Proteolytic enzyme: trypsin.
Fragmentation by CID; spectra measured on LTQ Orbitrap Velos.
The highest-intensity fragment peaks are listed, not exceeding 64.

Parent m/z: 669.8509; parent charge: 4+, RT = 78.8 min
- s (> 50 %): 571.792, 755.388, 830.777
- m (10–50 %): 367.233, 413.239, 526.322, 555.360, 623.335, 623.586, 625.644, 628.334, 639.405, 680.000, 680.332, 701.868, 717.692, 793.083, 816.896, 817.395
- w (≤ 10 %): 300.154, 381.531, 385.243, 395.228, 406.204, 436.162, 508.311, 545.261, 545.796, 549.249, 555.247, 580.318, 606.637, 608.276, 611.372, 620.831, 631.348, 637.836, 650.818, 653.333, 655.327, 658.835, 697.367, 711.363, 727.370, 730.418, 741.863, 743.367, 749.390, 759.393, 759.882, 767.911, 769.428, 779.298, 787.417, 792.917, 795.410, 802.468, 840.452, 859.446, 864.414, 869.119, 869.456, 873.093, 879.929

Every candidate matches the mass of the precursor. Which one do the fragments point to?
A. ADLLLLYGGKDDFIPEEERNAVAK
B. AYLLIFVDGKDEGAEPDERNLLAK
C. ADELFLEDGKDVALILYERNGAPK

The answer is A.

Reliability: high, 99%
Labelled peaks: y10^2 = 571.79 | y10^3 = 381.53 | y11^2 = 628.33 | y12^2 = 701.87 | y14^2 = 816.90 | y16^3 = 606.64 | y17^3 = 625.64 | y18^3 = 680.00 | y19^3 = 717.69 | y20^3 = 755.39 | y21^3 = 793.08 | y22^3 = 830.78 | y22^4 = 623.34 | y23^3 = 869.12 | b3 = 300.15 | b4 = 413.24 | b5 = 526.32 | b6 = 639.41 | b7 = 802.47 | b11^2 = 580.32 | b12^2 = 637.84 | b13^2 = 711.36 | b14^2 = 767.91 | y7-H2O = 769.43 | b4-H2O = 395.23 | b5-H2O = 508.31 | a4 = 385.24 | int(YGGK) = 406.20 | y22^4+i = 623.59 | y18^3+i = 680.33 | y14^2+i = 817.40 | y23^3+i = 869.46